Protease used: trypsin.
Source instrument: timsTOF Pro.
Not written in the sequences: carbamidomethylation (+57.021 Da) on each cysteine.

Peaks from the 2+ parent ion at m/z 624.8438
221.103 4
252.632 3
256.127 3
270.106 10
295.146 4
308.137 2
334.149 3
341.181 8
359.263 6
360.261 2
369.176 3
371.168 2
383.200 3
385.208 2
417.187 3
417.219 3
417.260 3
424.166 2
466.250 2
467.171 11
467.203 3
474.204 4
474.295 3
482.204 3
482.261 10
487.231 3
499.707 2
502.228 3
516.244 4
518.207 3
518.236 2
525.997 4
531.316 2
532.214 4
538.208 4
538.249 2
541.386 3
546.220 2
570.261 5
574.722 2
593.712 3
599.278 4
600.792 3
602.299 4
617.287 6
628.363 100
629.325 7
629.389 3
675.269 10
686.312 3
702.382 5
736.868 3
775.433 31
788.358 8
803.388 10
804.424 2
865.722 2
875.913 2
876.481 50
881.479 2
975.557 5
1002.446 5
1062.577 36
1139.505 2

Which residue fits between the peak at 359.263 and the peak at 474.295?
Gap 115.032: aspartate (D), residue mass 115.027.

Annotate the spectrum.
[(359.26, "y_3"), (474.30, "y_4"), (531.32, "y_5"), (628.36, "y_6"), (775.43, "y_7"), (876.48, "y_8"), (975.56, "y_9"), (1062.58, "y_10"), (256.13, "b_3-H2O"), (270.11, "internal PGD"), (369.18, "internal PGDV"), (385.21, "internal GDVL"), (482.26, "internal PGDVL")]

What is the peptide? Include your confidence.
* SVSVTFPGDVLK (confidence 0.99)